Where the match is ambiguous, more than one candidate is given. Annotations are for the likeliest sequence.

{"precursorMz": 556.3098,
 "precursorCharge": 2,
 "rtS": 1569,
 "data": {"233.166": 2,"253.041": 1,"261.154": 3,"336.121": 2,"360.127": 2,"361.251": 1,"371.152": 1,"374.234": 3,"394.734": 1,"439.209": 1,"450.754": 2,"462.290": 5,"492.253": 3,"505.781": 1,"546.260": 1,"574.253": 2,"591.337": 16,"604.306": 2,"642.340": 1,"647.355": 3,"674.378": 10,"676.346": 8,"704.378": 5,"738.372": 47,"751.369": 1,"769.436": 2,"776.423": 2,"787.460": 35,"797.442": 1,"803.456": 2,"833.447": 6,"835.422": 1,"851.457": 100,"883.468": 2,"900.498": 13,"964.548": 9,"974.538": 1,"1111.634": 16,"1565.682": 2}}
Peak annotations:
y3 361.25
y4 462.29
y5 591.34
y6 738.37
y7 851.46
y8 964.55
b6 751.37
y6-CH4SO 674.38
y7-CH4SO 787.46
y7-H2O 833.45
a2 233.17
Call: FIIM(+15.99)ETTLK [0.99]
Modifications: oxidation on M4
Chemical formula: C51H86N10O15S
Monoisotopic mass: 1110.5995 Da
Error: +5.0 ppm
Bonds covered: 6 of 8

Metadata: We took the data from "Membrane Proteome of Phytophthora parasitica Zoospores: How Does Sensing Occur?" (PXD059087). Source organism: Phytophthora nicotianae. Recorded for this sample: material: zoospore flagella membrane fraction; time: zoospore stage; medium: V8 liquid medium, then 2% water agar for 7 days, zoospores released in water; extract: membrane-enriched (Mem-PER), SDS-PAGE gel band in-gel tryptic digest. The enzyme used for digestion was trypsin. Instrument used: timsTOF Pro.